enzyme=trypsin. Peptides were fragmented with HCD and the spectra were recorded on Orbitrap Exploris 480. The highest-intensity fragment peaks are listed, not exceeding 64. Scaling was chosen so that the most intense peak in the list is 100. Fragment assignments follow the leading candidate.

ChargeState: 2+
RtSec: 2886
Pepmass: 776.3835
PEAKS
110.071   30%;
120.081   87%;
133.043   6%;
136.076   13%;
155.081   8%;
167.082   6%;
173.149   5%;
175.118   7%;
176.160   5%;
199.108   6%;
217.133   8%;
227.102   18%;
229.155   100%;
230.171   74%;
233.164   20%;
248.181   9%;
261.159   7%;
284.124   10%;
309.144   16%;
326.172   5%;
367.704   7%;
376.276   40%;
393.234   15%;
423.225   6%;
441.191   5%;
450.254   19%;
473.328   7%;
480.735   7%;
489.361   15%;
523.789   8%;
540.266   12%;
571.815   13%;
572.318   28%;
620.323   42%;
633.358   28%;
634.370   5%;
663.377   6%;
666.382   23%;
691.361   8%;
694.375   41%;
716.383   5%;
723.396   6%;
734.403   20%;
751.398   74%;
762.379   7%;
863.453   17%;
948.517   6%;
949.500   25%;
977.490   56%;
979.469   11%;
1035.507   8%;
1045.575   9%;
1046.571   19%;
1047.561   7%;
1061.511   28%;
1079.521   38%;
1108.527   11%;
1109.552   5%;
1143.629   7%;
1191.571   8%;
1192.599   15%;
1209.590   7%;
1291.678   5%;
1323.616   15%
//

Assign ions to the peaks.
{"229.155": "y2 +PL", "393.234": "b1 +[TMT6plex]-Y", "450.254": "b2 +G", "694.375": "b4 +PF", "751.398": "b5 +G", "977.490": "b7 +PE", "1108.527": "b8 +M", "1209.590": "b9 +T", "1323.616": "b10 +N", "326.172": "y3-NH3", "1191.571": "b9-H2O", "666.382": "a4", "949.500": "a7", "284.124": "GPE internal", "120.081": "imm F", "136.076": "imm Y", "230.171": "cleaved tag"}

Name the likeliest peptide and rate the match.
- [TMT6plex]-YGPFGPEMTNPL - 0.90